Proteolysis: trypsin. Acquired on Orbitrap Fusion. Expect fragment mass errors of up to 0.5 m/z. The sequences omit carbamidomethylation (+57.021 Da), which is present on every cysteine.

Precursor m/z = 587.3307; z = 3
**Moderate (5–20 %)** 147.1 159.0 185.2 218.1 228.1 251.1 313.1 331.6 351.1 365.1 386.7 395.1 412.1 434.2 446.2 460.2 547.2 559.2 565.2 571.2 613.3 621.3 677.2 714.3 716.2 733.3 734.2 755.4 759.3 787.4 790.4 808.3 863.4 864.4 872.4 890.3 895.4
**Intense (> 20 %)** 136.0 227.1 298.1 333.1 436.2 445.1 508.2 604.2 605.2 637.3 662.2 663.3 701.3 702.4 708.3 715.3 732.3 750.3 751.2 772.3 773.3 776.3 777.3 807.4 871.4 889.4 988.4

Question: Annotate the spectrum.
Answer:
y(1) 147.1
y(2) 218.1
y(3) 365.1
y(4) 436.2
y(5) 565.2
y(6) 662.2
y(6)++ 331.6
y(7) 776.3
y(8) 889.4
y(8)++ 445.1
y(9) 988.4
b(4) 460.2
b(6) 701.3
b(6)++ 351.1
b(7) 772.3
b(7)++ 386.7
b(8) 871.4
y(5)-H2O 547.2
b(5)-NH3 571.2
b(15)++ or y(15)-H2O++ 807.4
y(6) iso1 663.3
b(6) iso1 702.4
b(7) iso1 773.3
y(7) iso1 777.3
b(8) iso1 872.4
y(8) iso1 890.3

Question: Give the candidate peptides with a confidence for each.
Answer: {"KM[Oxidation]LAQLAVLNPEAFAK": 0.99}